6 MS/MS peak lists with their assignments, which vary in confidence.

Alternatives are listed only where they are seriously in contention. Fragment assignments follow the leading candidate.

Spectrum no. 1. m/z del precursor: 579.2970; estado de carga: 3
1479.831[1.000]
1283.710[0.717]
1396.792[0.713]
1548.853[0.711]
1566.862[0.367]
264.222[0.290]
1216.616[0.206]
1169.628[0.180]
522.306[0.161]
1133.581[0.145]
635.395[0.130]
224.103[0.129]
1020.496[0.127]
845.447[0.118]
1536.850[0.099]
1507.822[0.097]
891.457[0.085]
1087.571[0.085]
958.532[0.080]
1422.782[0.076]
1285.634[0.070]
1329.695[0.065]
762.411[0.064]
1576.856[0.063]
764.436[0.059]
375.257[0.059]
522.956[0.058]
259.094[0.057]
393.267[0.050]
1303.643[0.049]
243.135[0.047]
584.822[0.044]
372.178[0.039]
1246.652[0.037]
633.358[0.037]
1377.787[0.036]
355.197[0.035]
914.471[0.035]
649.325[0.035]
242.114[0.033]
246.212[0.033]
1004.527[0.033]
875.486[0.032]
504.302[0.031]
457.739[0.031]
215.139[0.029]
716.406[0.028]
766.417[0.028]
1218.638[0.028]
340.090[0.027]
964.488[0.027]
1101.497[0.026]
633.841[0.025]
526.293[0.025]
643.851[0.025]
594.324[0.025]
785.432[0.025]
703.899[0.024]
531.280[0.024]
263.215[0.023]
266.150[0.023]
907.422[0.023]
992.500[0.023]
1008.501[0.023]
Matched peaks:
y12-H2O	1479.83
y10	1283.71
y11	1396.79
y13-H3PO4	1566.86
y2	264.22
y4	522.31
y5	635.40
y6	764.44
y3-H2O	375.26
int(EE)	259.09
y3	393.27
int(EL)	243.14
int(EEL)	372.18
y10-H2O++	633.36
b4-H3PO4	355.20
b3-H3PO4	242.11
y2-H2O	246.21
y4-H2O	504.30
int(TL)	215.14
b3	340.09
b9	1101.50
y10-NH3++	633.84
y8	1008.50
Matches:
#1 AS[Phospho]TLLR[Label:13C(6)]DEELEEIK[Label:2H(4)], probability 80%
#2 AST[Phospho]LLR[Label:13C(6)]DEELEEIK[Label:2H(4)], probability 20%
Localization is not certain.
Organism: Homo sapiens

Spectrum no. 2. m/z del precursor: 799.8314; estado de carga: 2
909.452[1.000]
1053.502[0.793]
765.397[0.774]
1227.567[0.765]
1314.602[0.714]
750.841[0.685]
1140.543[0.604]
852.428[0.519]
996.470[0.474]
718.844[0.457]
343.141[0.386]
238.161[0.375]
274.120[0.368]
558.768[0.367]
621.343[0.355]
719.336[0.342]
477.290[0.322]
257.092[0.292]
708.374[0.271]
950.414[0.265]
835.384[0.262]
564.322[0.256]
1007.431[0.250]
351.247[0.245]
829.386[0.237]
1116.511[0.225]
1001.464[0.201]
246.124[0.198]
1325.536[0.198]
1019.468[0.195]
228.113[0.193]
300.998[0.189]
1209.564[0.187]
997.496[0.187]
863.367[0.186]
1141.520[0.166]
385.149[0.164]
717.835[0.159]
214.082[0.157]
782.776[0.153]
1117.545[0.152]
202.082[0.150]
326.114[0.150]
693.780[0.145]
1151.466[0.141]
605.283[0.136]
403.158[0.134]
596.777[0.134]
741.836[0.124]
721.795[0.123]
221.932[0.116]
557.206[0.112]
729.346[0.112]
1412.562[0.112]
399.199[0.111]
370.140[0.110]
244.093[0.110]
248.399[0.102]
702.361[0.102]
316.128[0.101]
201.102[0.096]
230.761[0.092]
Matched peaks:
y11-H3PO4	909.45
y13-H3PO4	1053.50
y9-H3PO4	765.40
y15-H3PO4	1227.57
y16-H3PO4	1314.60
precursor-H3PO4++	750.84
y14-H3PO4	1140.54
y10-H3PO4	852.43
y12-H3PO4	996.47
b3-H2O	343.14
y2	238.16
b2	274.12
y7-H3PO4	621.34
y5-H3PO4	477.29
y8-H3PO4	708.37
y10	950.41
y6-H3PO4	564.32
y11	1007.43
y3	351.25
a2	246.12
y15	1325.54
y9	863.37
int(GSG)	202.08
y13	1151.47
y16	1412.56
Matches:
#1 WSSSGSGSGSGSGS[Phospho]LGR[Label:13C(6)], probability 80%
#2 WSSSGSGSGSGS[Phospho]GSLGR[Label:13C(6)], probability 20%
Localization is not certain.
Organism: Homo sapiens

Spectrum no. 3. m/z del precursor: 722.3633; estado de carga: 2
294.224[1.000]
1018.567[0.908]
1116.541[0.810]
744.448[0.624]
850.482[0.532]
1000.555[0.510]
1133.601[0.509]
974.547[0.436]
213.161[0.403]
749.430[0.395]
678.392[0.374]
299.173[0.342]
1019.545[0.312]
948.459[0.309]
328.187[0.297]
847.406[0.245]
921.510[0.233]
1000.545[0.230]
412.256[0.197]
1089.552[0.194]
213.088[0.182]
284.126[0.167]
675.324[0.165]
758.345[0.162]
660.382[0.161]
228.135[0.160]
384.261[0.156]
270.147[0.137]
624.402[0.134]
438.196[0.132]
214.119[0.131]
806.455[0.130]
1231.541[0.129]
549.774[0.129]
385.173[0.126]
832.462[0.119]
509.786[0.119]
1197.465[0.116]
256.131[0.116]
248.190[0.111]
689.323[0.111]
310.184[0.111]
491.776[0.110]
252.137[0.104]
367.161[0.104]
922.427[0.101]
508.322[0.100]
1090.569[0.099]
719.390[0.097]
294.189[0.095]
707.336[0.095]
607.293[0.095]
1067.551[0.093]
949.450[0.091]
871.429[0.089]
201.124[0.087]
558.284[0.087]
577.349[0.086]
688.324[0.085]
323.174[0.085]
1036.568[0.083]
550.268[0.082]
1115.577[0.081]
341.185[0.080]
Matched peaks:
y2	294.22
y10-H3PO4	1018.57
y10	1116.54
y8-H3PO4	850.48
y11-H3PO4	1133.60
b2	213.16
y7-H3PO4	749.43
y6-H3PO4	678.39
y8	948.46
b3	328.19
y7	847.41
y9-H3PO4	921.51
int(DP)	213.09
int(DPA)	284.13
y5	675.32
int(PAT)	270.15
y10-H2O++	549.77
int(DPAT)	385.17
y10-H3PO4++	509.79
int(PAT-H2O)	252.14
y4	508.32
y11-H2O++	607.29
y5-H3PO4	577.35
y10-NH3++	550.27
int(PATA)	341.19
Matches:
#1 VIDPATATS[Phospho]VDLR[Label:13C(6)], probability 98%
Chemical formula: C52[13C]6H101N16O24P
Mass error: +0.5 ppm
Matched intensity: 55%
Cleavages seen: 7 of 12
Organism: Homo sapiens

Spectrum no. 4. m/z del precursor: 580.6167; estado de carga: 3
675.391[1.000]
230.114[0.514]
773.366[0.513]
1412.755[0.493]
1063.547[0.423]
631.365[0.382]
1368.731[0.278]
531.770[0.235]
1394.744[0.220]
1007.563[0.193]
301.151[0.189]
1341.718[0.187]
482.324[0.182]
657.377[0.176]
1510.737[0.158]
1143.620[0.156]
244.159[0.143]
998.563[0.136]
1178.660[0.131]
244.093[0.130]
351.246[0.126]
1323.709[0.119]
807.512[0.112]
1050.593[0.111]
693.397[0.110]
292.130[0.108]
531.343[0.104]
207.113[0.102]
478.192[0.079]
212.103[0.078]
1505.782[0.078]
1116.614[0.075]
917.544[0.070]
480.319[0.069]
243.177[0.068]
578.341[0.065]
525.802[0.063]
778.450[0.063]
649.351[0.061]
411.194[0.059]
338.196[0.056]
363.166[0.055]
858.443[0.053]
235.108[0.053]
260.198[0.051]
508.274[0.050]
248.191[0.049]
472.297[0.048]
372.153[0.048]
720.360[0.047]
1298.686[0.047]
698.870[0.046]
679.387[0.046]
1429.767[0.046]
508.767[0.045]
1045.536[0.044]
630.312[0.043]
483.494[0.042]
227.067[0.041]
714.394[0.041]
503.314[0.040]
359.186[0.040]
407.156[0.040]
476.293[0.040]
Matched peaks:
y7-H3PO4	675.39
b2	230.11
y7	773.37
y13-H3PO4	1412.76
b3	301.15
y12-H3PO4	1341.72
y13	1510.74
y11-H3PO4	1178.66
int(QD)	244.09
y3	351.25
y8-H3PO4	807.51
y10-H3PO4	1050.59
int(YQ)	292.13
int(AY-CO)	207.11
int(AYQD)	478.19
b2-H2O	212.10
y6-H3PO4	578.34
y10-H3PO4++	525.80
y7-H3PO4++	338.20
int(QAY)	363.17
int(AY)	235.11
y9-H2O++	508.27
int(QDQ)	372.15
y9-NH3++	508.77
y11-NH3++	630.31
int(YQD)	407.16
Matches:
#1 TQAYQDQK[Label:2H(4)]PGTS[Phospho]GLR[Label:13C(6)], probability 60%
#2 TQAYQDQK[Label:2H(4)]PGT[Phospho]SGLR[Label:13C(6)], probability 40%
Localization is not certain.
Organism: Homo sapiens

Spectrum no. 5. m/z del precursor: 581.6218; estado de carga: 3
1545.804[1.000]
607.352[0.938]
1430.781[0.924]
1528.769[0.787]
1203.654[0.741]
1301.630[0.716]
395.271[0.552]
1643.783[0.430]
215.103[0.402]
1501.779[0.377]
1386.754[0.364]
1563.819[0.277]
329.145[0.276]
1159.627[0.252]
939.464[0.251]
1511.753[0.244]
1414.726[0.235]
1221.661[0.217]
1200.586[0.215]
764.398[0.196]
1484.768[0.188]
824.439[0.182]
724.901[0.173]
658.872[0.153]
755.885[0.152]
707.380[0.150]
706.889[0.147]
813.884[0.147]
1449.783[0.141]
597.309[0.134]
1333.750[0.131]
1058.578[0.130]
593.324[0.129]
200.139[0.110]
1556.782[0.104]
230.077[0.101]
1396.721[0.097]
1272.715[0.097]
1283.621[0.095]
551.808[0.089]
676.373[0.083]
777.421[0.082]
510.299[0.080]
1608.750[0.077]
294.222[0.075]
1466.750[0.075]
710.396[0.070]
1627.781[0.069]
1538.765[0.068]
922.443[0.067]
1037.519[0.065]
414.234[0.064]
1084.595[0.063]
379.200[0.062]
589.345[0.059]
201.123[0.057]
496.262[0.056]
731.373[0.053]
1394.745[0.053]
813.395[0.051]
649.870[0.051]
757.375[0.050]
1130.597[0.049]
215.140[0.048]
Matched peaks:
y13-H3PO4	1545.80
y5	607.35
y12-H3PO4	1430.78
y12	1528.77
y10-H3PO4	1203.65
y10	1301.63
y3	395.27
y13	1643.78
b2	215.10
b3	329.15
y11	1414.73
y9	1200.59
y11-H3PO4++	658.87
y12-H2O++	755.89
y13-NH3++	813.88
int(DN)	230.08
y10-H2O	1283.62
y9-H3PO4++	551.81
y6-H3PO4	676.37
y7-H3PO4	777.42
y4	510.30
y2	294.22
y8	1037.52
y5-H2O	589.35
y13-H2O++	813.40
int(LT)	215.14
Matches:
#1 VDNLTYR[Label:13C(6)]TS[Phospho]PDTLR[Label:13C(6)], probability 95%
#2 VDNLTYR[Label:13C(6)]T[Phospho]SPDTLR[Label:13C(6)], probability 5%
Localization is not certain.
Chemical formula: C58[13C]12H116N21O28P
Mass error: -0.2 ppm
Matched intensity: 63%
Cleavages seen: 10 of 13
Organism: Homo sapiens

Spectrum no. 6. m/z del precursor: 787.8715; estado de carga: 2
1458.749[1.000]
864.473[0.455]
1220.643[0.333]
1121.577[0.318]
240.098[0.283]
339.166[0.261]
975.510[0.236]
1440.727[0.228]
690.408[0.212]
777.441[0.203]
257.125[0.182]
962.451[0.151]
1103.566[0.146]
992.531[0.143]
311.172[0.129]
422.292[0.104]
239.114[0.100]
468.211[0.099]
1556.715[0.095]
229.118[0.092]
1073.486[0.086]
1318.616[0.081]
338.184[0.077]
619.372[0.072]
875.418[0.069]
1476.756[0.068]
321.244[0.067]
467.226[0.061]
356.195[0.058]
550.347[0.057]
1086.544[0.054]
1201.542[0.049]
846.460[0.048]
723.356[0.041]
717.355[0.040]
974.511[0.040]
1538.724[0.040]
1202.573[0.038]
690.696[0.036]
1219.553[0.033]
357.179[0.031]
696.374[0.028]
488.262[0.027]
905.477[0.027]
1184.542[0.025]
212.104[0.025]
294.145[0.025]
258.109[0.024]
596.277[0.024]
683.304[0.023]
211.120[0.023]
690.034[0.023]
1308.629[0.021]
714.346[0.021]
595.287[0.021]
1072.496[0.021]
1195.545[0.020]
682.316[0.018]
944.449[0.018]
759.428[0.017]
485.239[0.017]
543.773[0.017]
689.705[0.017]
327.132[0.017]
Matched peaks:
y9-H3PO4	864.47
y12-H3PO4	1220.64
y11-H3PO4	1121.58
b2-NH3	240.10
b3-NH3	339.17
y7-H3PO4	690.41
y8-H3PO4	777.44
b2	257.13
y9	962.45
y10-H3PO4	992.53
y4	422.29
b2-H2O	239.11
b4-NH3	468.21
int(VE)	229.12
y10-NH3	1073.49
y12	1318.62
b3-H2O	338.18
y6-H3PO4	619.37
y8	875.42
y3	321.24
b4-H2O	467.23
b3	356.20
y5	550.35
y11-H2O	1201.54
y6	717.36
y11	1219.55
int(QVE)	357.18
int(EQ)	258.11
b6-NH3	683.30
b5-H2O	595.29
y10-H2O	1072.50
b6-H2O	682.32
y9-H2O	944.45
b4	485.24
Matches:
#1 QQVEQSSAS[Phospho]QTGIK[Label:2H(4)], probability 99%
Chemical formula: C60H100[2H]4N19O28P
Mass error: -0.2 ppm
Matched intensity: 60%
Cleavages seen: 9 of 13
Organism: Homo sapiens

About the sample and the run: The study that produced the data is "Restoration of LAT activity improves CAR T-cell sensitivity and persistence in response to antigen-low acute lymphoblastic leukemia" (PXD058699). The material is from Homo sapiens. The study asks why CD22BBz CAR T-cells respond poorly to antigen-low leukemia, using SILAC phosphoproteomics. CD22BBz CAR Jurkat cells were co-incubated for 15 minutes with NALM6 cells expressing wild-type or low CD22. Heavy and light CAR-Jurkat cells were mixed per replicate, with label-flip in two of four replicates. Protein cleavage by trypsin. The instrument in this experiment was Q Exactive HF-X. The peak lists were processed by MaxQuant, which moves fragments of known charge to their 1+ m/z.